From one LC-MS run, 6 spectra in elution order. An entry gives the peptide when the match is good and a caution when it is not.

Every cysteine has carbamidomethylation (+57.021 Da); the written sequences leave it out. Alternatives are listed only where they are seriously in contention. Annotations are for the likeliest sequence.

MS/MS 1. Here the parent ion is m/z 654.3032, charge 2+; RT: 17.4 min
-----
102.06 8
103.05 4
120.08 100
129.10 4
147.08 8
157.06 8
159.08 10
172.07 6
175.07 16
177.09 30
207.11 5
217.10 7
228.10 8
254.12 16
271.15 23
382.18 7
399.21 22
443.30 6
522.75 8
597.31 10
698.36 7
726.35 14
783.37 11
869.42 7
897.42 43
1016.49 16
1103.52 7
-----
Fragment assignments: immonium F at 120.08 | b8 at 897.42 | y2 at 177.09 | b2 at 271.15 | b3 at 399.21 | SS internal at 175.07 | b2-NH3 at 254.12 | b6 at 726.35 | b7 at 783.37 | y2-H2O at 159.08 | b5 at 597.31 | immonium E at 102.06 | SS-CO internal at 147.08 | b9 2+ at 522.75 | SS-H2O internal at 157.06 | a6 at 698.36 | a8 at 869.42 | b3-NH3 at 382.18 | GN internal at 172.07
Call: NRQPTEGNFSSA, near certain
Mass error: +1.3 ppm

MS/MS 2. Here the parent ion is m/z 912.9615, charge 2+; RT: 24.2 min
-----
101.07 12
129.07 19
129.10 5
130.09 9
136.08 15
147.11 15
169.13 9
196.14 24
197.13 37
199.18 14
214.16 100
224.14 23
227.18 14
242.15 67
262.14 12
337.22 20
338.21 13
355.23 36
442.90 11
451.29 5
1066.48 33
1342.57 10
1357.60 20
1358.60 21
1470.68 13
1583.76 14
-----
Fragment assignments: a2 at 214.16 | b2 at 242.15 | b3 at 355.23 | y9 at 1066.48 | b2-H2O at 224.14 | y11 13C at 1358.60 | y11 at 1357.60 | b3-H2O at 337.22 | immonium Y at 136.08 | y1 at 147.11 | y13 at 1583.76 | II internal at 227.18 | II-CO internal at 199.18 | y12 at 1470.68 | b3-NH3 at 338.21 | y2 at 262.14 | a1 at 101.07 | y1-NH3 at 130.09 | y1-H2O at 129.10 | b4-NH3 at 451.29
Call: QIIIYQPENLNSQDK plus a sodium ion in place of a proton (+21.982 Da), site not determined, toss-up

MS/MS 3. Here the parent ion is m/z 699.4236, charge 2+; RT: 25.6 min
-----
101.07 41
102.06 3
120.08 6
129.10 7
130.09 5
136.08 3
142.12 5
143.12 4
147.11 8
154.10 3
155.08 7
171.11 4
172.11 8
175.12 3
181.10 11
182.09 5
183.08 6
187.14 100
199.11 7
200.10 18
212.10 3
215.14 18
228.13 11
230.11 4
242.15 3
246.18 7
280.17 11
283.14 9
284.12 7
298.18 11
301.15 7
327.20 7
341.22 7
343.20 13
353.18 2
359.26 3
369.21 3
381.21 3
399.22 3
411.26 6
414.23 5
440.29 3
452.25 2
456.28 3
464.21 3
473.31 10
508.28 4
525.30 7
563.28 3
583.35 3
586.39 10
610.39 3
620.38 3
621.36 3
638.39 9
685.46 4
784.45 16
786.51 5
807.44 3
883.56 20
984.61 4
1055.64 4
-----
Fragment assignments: a2 at 187.14 | immonium Q at 101.07 | y8 at 883.56 | QA internal at 200.10 | b2 at 215.14 | b3 at 343.20 | PTV-H2O internal at 280.17 | TP-H2O internal at 181.10 | PTV internal at 298.18 | IN internal at 228.13 | y5 at 586.39 | y4 at 473.31 | QAT-H2O internal at 283.14 | PTVINL internal at 638.39 | y1 at 147.11 | QA-CO internal at 172.11 | y1-H2O at 129.10 | INL internal at 341.22 | y2 at 246.18 | QAT internal at 301.15 | PTVIN internal at 525.30 | TP internal at 199.11 | VIN internal at 327.20 | PTVI internal at 411.26 | b4 at 414.23 | y7 at 786.51 | y1-NH3 at 130.09 | y10 at 1055.64 | y9 at 984.61 | y6 at 685.46 | TP-CO internal at 171.11 | y11-H2O 2+ at 583.35 | TPTV internal at 399.22 | VINL internal at 440.29 | y3 at 359.26 | IQ internal at 242.15 | y4-NH3 at 456.28
Call: TIQATPTVINLVK, near certain
Mass error: +2.6 ppm

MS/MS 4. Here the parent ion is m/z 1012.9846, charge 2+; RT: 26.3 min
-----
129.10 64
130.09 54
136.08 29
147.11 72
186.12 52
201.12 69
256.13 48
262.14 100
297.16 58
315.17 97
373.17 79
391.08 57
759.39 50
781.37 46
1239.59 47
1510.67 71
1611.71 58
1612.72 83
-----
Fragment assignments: y2 at 262.14 | b3 at 315.17 | y14 13C at 1612.72 | y1 at 147.11 | y13 at 1510.67 | b2 at 201.12 | y1-H2O at 129.10 | b3-H2O at 297.16 | y14 at 1611.71 | y1-NH3 at 130.09 | PAS internal at 256.13 | y7 at 781.37 | immonium Y at 136.08
Call: LSNVTGYAFYQPASIEDK with a sodium ion in place of a proton (+21.982 Da); the site is not settled, toss-up

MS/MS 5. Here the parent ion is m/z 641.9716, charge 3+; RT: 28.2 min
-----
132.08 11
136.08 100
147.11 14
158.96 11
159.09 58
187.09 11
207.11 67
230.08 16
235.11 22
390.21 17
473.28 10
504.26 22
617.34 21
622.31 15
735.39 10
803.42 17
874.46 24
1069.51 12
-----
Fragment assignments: immonium Y at 136.08 | a2 at 207.11 | immonium W at 159.09 | y7 at 874.46 | y4 at 504.26 | b2 at 235.11 | y5 at 617.34 | y3 at 390.21 | y6 at 803.42 | ND internal at 230.08 | y1 at 147.11
Call: AYNDGQSNTVAWLNGWK, very likely
Mass error: +1.0 ppm

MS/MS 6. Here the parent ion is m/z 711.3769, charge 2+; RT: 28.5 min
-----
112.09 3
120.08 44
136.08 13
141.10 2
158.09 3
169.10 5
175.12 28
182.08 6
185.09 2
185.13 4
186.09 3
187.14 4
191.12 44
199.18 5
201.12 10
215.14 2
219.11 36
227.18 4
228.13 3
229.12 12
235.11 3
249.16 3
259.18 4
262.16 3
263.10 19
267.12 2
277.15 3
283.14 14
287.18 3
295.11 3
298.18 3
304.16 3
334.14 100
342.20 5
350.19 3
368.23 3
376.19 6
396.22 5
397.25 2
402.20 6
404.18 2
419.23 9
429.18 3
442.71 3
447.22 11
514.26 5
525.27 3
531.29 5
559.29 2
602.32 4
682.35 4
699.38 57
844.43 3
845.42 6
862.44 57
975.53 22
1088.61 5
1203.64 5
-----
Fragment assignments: b3 at 334.14 | y7 at 862.44 | y6 at 699.38 | a2 at 191.12 | immonium F at 120.08 | b2 at 219.11 | y1 at 175.12 | y8 at 975.53 | FD internal at 263.10 | PAN internal at 283.14 | immonium Y at 136.08 | DL internal at 229.12 | b4 at 447.22 | DL-CO internal at 201.12 | a4 at 419.23 | y7-NH3 at 845.42 | FDL internal at 376.19 | y9 at 1088.61 | y10 at 1203.64 | y4-NH3 at 514.26 | y4 at 531.29 | PANL internal at 396.22 | PA internal at 169.10 | DLI internal at 342.20 | LI-CO internal at 199.18 | y5 at 602.32 | LI internal at 227.18 | y6-NH3 at 682.35 | FD-CO internal at 235.11 | y6 2+ at 350.19 | IY internal at 277.15 | PANLE internal at 525.27 | y1-NH3 at 158.09 | NL internal at 228.13 | IY-CO internal at 249.16 | immonium R-NH3 at 112.09 | y7-H2O at 844.43 | AN internal at 186.09 | y2 at 304.16 | PA-CO internal at 141.10
Call: AFDLIYPANLER, near certain
Mass error: +2.9 ppm

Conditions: Proteins were digested with trypsin. The instrument used was Q Exactive.